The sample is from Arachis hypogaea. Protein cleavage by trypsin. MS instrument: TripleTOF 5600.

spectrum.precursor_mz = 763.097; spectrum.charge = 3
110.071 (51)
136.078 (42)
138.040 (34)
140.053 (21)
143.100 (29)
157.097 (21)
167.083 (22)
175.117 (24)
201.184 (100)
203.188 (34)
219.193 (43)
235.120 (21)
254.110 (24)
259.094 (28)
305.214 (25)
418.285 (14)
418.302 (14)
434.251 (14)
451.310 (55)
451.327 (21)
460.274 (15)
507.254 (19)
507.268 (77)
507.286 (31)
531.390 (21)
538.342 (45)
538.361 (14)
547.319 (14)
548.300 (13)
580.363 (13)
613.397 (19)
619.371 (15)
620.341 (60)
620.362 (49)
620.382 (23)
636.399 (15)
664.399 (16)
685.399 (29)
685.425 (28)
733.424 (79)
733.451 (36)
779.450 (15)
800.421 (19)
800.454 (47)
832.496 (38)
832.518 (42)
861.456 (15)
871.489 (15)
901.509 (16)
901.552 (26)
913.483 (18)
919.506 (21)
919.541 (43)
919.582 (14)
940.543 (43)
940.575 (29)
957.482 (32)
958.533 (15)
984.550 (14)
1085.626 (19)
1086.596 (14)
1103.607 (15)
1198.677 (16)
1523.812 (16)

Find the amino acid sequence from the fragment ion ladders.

With m/z 763.097 and charge 3+, the precursor has a neutral mass of 2286.269 Da.

For the y series, read from the C-terminus and start from water plus a proton (19.018):
y1 451.327: +432.309 = K(+304.21)
y2 538.342: +87.015 = S
y3 685.425: +147.083 = F
y4 800.454: +115.029 = a gap consistent with D
y5 871.489: +71.035 = A
y6 958.533: +87.044 = S
Subtracting the last y ion from MH+: 1328.74 = a stretch of undetermined residues

For the b series, read from the N-terminus and start from a proton (1.007):
b2 507.268: +506.261 = a gap consistent with D + S, after taking off the terminal +304.21
b3 620.362: +113.094 = L/I
b4 733.451: +113.089 = L/I
b5 832.518: +99.067 = V
b6 919.541: +87.023 = S
b8 1103.607: +184.066 = a gap consistent with P + S

The complement of y 958.533 lies 226.14 from b 1103.607: a stretch of undetermined residues

These singly charged ions give only part of the sequence: [506.261 Da]LLVS[184.066 Da][226.14 Da]SA[115.029 Da]FSK(itraq8). L is written for L/I.

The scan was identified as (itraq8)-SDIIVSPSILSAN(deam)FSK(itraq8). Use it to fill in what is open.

(itraq8)-SD accounts for the 506.261 gap (calc. 506.264).
PS accounts for the 184.066 gap (calc. 184.085).
IL accounts for the 226.14 gap (calc. 226.168).
N(deam) accounts for the 115.029 gap (calc. 115.027).
Calculated mass 2286.293 Da; observed 2286.269 Da.

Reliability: 0.99
Peak assignments: 451.327 y1+, 538.342 y2+, 685.425 y3+, 800.454 y4+, 871.489 y5+, 958.533 y6+, 507.268 b2+, 620.362 b3+, 733.451 b4+, 832.518 b5+, 919.541 b6+, 1103.607 b8+, 901.552 b6-H2O+, 1085.626 b8-H2O+, 1198.677 b9-H2O+, 305.214 intact tag